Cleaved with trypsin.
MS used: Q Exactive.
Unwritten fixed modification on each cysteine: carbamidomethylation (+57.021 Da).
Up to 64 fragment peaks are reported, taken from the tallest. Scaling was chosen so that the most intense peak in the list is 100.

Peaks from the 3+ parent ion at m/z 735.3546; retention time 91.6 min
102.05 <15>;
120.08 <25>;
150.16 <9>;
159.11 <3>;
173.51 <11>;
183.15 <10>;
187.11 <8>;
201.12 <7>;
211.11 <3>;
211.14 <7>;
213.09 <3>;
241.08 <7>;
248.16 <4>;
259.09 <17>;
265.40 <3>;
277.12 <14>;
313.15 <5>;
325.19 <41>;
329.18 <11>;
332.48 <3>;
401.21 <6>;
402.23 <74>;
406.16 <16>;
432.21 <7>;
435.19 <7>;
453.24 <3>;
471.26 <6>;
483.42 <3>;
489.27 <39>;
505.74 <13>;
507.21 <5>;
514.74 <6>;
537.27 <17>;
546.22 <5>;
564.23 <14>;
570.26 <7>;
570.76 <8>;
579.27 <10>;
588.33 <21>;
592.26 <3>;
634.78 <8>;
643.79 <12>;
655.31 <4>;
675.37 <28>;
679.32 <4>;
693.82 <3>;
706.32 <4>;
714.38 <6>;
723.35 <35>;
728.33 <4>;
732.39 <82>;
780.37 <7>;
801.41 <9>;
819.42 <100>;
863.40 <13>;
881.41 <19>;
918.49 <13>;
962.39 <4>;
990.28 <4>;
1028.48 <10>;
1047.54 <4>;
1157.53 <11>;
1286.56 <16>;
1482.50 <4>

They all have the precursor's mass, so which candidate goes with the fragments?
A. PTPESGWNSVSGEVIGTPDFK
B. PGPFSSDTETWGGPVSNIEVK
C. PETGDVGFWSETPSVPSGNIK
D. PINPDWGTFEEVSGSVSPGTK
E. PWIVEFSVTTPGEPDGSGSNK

Candidate D: PINPDWGTFEEVSGSVSPGTK.

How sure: very strong
Ion assignments:
m/z 102.05: imm E
m/z 120.08: imm F
m/z 159.11: VS-CO internal
m/z 183.15: a2
m/z 187.11: VS internal
m/z 211.14: b2
m/z 213.09: PD internal
m/z 241.08: EE-H2O internal
m/z 248.16: y2
m/z 259.09: EE internal
m/z 277.12: FE internal
m/z 325.19: b3
m/z 329.18: y7-H2O^2+
m/z 401.21: y9-H2O^2+
m/z 402.23: y4
m/z 406.16: FEE internal
m/z 435.19: GTFE internal
m/z 471.26: y5-H2O
m/z 489.27: y5
m/z 507.21: TFEE internal
m/z 537.27: b5
m/z 588.33: y6
m/z 675.37: y7
m/z 706.32: b6-NH3
m/z 714.38: y8-H2O
m/z 723.35: b6
m/z 732.39: y8
m/z 780.37: b7
m/z 801.41: y9-H2O
m/z 819.42: y9
m/z 863.40: b8-H2O
m/z 881.41: b8
m/z 918.49: y10
m/z 1028.48: b9
m/z 1047.54: y11
m/z 1157.53: b10
m/z 1286.56: b11